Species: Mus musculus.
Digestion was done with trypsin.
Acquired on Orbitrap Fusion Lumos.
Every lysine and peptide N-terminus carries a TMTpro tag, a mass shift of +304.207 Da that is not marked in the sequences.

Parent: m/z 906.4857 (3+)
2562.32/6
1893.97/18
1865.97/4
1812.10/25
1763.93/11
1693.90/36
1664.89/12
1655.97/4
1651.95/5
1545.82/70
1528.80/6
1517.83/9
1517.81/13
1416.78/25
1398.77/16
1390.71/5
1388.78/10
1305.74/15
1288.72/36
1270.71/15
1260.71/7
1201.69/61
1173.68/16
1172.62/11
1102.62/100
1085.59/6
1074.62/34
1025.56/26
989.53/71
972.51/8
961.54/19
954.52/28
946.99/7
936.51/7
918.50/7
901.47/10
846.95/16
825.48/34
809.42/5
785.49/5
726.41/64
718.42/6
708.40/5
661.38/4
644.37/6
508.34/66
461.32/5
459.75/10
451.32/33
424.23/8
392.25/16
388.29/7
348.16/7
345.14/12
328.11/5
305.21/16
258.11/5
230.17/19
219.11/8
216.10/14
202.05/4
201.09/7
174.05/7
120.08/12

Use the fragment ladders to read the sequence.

Given a precursor m/z of 906.4857 and a charge of 3+, the neutral mass equals 2716.435 Da.

The y series is read from the C-terminus and starts from water plus a proton (19.018):
y1 451.32: +432.30 = K(+304.21)
y2 508.34: +57.02 = G
y? 726.41: +218.07 = a mass that would fit A + M(+15.99), or M + S
y? 825.48: +99.07 = V
y? 954.52: +129.04 = E
y? 1025.56: +71.04 = A
y? 1172.62: +147.06 = F
MH+ exceeds the last y ion by 1544.82, corresponding to a gap (residues unknown)

From a start of one proton (1.007), the b ions read from the N-terminal end:
b1 461.32: +460.31 = R with the terminal +304.21
b3 718.42: +257.10 = a mass that would fit A + W, or E + Q
b5 918.50: +200.08 = a mass that would fit A + E, or C + P
b6 989.53: +71.03 = A
b7 1102.62: +113.09 = L/I
b8 1201.69: +99.07 = V
b9 1288.72: +87.03 = S
b10 1416.78: +128.06 = Q
b11 1545.82: +129.04 = E
b13 1763.93: +218.11 = a mass that would fit A + F

That gives R{257.10}{200.08}ALVSQEFAEV{218.07}GK; these steps do not settle the rest. Mass does not tell L from I, so L stands for either.

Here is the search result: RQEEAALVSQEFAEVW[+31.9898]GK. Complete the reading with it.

Gap 257.10 -> QE (257.101)
Gap 200.08 -> EA (200.080)
Gap 218.07 -> W[+31.9898] (218.069)
The peptide's calculated mass is 2716.432 Da.

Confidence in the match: 90%
Peak identities:
- imm. F, 120.08
- EA internal, 201.09
- SQ internal, 216.10
- FA internal, 219.11
- QE internal, 258.11
- intact tag, 305.21
- SQE internal, 345.14
- EFA internal, 348.16
- b4++, 424.23
- y1, 451.32
- b5++, 459.75
- b1, 461.32
- y2, 508.34
- y3-H2O, 708.40
- b3, 718.42
- y3, 726.41
- y4, 825.48
- b12++, 846.95
- b5-NH3, 901.47
- b5, 918.50
- y5-H2O, 936.51
- b14++, 946.99
- y5, 954.52
- a6, 961.54
- b6-NH3, 972.51
- b6, 989.53
- y6, 1025.56
- a7, 1074.62
- b7-NH3, 1085.59
- b7, 1102.62
- y7, 1172.62
- b8, 1201.69
- b9-H2O, 1270.71
- b9, 1288.72
- a10, 1388.78
- b10-H2O, 1398.77
- b10, 1416.78
- a11, 1517.83
- b11-NH3, 1528.80
- b11, 1545.82
- b13, 1763.93